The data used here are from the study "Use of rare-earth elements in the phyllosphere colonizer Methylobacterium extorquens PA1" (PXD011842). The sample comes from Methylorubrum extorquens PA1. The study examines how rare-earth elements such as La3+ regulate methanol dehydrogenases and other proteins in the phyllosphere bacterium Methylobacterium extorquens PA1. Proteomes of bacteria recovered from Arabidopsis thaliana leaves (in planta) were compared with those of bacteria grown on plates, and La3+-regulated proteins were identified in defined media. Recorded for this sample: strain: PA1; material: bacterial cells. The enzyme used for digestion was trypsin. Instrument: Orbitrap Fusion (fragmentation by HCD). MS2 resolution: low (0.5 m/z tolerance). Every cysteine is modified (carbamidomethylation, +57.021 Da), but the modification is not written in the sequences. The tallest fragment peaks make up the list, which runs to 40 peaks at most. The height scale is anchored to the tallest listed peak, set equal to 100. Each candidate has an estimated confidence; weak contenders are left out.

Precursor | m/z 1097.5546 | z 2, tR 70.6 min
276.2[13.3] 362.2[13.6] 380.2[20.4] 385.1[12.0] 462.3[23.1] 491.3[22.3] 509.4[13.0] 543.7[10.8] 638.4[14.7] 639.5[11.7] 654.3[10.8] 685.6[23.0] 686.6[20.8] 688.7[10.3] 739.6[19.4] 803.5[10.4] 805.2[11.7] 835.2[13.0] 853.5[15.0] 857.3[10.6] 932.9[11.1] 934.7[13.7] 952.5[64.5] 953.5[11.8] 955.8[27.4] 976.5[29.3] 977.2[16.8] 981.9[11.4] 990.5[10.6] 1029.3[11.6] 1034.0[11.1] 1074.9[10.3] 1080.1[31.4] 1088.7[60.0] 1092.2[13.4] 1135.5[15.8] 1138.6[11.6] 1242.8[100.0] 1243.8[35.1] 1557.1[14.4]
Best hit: ELHEETNVPADAVTLLGETR
Reliability: 99%
Chemical formula: C93H152N26O35
Monoisotopic mass: 2193.0913 Da
Mass error: +1.5 ppm
Protein match: RNA pyrophosphohydrolase (rppH, A0AAX3WLS6)
Organism: Methylorubrum extorquens
Stretches of unproven order: E1-L2, P9-A10, D11-T14, G17-E18, T19-R20
Fragment assignments:
276.2 → y2
462.3 → y4
688.7 → y6
1074.9 → y10
1242.8 → y12
1557.1 → y15
976.5 → y18++
380.2 → b3
509.4 → b4
638.4 → b5
739.6 → b6
853.5 → b7
952.5 → b8
362.2 → b3-H2O
491.3 → b4-H2O
934.7 → b8-H2O
1088.7 → parent-H2O++
953.5 → b8 13C
1243.8 → y12 13C